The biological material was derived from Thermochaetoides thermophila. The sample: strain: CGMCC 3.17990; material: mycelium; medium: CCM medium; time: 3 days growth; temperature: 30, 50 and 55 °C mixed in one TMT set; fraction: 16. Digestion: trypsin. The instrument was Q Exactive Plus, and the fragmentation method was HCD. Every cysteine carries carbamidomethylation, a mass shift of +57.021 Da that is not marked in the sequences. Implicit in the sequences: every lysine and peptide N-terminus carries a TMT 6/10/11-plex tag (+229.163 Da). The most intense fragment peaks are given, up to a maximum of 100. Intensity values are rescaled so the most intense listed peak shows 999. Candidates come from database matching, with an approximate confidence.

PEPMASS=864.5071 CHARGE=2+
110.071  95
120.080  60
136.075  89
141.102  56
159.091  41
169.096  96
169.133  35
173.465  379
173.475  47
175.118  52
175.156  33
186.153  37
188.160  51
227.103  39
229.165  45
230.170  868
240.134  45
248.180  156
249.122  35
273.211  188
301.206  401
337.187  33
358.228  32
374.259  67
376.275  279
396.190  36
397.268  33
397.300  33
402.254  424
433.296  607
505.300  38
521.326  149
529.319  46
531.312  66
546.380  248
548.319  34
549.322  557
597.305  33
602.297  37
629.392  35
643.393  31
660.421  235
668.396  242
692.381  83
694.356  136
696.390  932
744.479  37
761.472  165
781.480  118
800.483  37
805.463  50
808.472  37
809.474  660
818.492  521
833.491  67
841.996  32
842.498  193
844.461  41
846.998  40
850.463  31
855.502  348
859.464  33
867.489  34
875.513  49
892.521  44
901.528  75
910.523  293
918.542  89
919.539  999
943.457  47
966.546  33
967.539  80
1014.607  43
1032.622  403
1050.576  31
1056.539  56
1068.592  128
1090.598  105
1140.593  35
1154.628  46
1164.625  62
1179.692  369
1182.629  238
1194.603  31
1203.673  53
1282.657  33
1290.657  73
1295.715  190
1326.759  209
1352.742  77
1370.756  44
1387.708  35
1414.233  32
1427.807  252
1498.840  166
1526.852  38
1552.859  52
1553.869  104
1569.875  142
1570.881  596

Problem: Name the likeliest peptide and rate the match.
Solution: ATFFITGTNIGK
Reliability: 0.99
Could also be: none found

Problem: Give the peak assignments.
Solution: 376.275 y1 +K, 433.296 y2 +G, 546.380 y3 +I, 660.421 y4 +N, 761.472 y5 +T, 818.492 y6 +G, 919.539 y7 +T, 1032.622 y8 +I, 1179.692 y9 +F, 1326.759 y10 +F, 1427.807 y11 +T, 301.206 b1 +A, 402.254 b2 +T, 549.322 b3 +F, 696.390 b4 +F, 809.474 b5 +I, 910.523 b6 +T, 967.539 b7 +G, 1068.592 b8 +T, 1182.629 b9 +N, 1295.715 b10 +I, 1352.742 b11 +G, 643.393 y4-NH3, 800.483 y6-H2O, 901.528 y7-H2O, 1014.607 y8-H2O, 531.312 b3-H2O, 1050.576 b8-H2O, 1164.625 b9-H2O, 273.211 a1, 374.259 a2, 521.326 a3, 668.396 a4, 781.480 a5, 855.502 p-H2O 2+, 249.122 TF internal, 396.190 TFF internal, 120.080 imm(F), 230.170 tag ion

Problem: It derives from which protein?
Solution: Deacetylase-like protein (CTHT_0024250, G0S5B8, Chaetomium thermophilum), residues 178 to 189.